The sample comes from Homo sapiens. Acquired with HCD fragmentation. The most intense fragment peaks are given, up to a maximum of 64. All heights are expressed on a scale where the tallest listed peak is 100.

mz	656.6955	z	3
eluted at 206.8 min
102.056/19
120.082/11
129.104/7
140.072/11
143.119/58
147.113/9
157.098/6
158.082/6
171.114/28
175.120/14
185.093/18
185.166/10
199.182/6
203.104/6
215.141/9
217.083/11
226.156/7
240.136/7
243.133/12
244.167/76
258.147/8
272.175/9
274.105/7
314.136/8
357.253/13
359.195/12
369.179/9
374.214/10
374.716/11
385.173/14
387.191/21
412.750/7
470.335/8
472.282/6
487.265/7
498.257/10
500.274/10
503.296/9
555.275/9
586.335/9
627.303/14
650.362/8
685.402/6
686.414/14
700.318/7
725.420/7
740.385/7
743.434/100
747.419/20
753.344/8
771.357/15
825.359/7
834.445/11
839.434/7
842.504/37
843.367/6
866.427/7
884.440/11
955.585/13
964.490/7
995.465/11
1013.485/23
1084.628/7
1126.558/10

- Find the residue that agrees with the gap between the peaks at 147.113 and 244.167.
  A difference of 97.054 is observed; it matches proline (P), residue mass 97.053.

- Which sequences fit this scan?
  AVSEPSEALELVGTDILPK - 99%

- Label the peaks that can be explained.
    743.434 y7
  244.167 y2
  143.119 a2
  842.504 y8
  171.114 b2
  1013.485 b10
  387.191 b4
  102.056 imm(E)
  185.093 int PS
  771.357 b8
  686.414 y6
  627.303 int PSEALE
  385.173 int PSEA
  955.585 y9
  357.253 y3
  243.133 int LE
  359.195 a4
  217.083 int SE
  884.440 b9
  995.465 b10-H2O
  1126.558 b11
  498.257 int PSEAL
  147.113 y1
  369.179 b4-H2O
  215.141 int LE-CO
  258.147 b3
  753.344 b8-H2O
  470.335 y4
  314.136 int SEP
  226.156 y2-H2O
  700.318 b7
  129.104 y1-H2O
  725.420 y7-H2O
  240.136 b3-H2O
  866.427 b9-H2O
  1084.628 y10
  412.750 y8-H2O²⁺
  274.105 int GTD
  157.098 int VG

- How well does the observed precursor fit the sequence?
  That is an error of +9.3 ppm, since the calculated m/z is 656.6894.